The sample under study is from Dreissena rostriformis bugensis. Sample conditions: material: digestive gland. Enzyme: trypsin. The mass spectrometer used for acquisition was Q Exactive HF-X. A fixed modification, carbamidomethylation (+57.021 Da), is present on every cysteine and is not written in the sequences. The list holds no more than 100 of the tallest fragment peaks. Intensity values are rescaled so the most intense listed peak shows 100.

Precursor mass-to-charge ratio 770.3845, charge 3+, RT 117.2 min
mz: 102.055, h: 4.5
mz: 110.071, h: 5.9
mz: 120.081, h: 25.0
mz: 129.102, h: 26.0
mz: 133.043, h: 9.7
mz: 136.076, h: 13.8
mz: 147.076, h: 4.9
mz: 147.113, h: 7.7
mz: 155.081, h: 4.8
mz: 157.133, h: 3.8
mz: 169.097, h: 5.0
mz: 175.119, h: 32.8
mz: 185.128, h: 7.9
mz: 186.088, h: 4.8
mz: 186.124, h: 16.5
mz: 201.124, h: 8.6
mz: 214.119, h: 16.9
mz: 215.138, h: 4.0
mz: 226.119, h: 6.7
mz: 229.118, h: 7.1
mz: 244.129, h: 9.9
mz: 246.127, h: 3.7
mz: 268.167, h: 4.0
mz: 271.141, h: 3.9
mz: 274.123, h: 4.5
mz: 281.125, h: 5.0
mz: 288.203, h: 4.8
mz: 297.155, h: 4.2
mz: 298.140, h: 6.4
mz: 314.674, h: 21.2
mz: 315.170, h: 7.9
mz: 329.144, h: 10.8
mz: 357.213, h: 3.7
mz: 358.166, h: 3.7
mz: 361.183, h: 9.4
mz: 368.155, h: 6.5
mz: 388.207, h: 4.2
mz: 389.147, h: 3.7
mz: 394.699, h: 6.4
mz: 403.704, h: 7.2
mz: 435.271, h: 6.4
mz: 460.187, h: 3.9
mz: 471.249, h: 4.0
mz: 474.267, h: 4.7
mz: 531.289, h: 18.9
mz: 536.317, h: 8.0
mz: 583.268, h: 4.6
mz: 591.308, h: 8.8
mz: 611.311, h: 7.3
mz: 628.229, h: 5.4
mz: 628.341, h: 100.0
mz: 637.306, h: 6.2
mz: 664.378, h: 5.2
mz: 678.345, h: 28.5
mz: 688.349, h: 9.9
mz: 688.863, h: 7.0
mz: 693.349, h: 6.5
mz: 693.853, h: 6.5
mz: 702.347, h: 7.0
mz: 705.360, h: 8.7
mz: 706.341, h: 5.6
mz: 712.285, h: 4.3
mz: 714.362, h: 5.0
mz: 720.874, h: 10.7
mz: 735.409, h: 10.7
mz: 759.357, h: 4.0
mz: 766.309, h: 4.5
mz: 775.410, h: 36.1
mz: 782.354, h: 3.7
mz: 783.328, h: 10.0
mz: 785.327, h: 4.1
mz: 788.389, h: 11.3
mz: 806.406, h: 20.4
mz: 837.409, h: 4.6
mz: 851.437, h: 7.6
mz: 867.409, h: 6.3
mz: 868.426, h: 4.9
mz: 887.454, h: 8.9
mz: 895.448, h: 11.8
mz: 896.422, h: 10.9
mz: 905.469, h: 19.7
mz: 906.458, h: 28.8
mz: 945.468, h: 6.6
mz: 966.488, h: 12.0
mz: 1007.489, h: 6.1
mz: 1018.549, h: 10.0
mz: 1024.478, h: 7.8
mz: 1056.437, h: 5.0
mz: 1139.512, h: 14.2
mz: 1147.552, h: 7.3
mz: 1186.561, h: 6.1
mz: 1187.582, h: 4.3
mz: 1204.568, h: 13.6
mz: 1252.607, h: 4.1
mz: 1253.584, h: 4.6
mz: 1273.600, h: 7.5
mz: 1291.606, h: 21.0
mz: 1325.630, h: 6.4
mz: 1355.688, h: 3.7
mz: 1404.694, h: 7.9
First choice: KDLYANTVLSGGT(-18.01)TMFPGIADR 80% / KDLYANTVLSGGTT(-18.01)MFPGIADR 5%
Peak annotations for the leading candidate:
y6 628.341
y7 775.410
y1 175.119
y8 906.458
immonium F 120.081
y6++ 314.674
y13 1291.606
b7 806.406
b8 905.469
y5 531.289
immonium Y 136.076
y12 1204.568
b19-NH3++ 966.488
y18++ 895.448
b7-H2O 788.389
b9 1018.549
b2 244.129
y3 361.183
b8-H2O 887.454
b5 591.308
b6 705.360
TV internal 201.124
IA internal 185.128
y14 1404.694
y13-H2O 1273.600
y11 1147.552
y6-NH3 611.311
b7++ 403.704
DL internal 229.118
b2-H2O 226.119
b14-NH3++ 693.853
b14-H2O++ 693.349
b7-H2O++ 394.699
y13-H2O++ 637.306
y12-H2O 1186.561
y9 1007.489
PG internal 155.081
AN internal 186.088
y4 474.267
y7++ 388.207
PGI internal 268.167
IA-CO internal 157.133
b3 357.213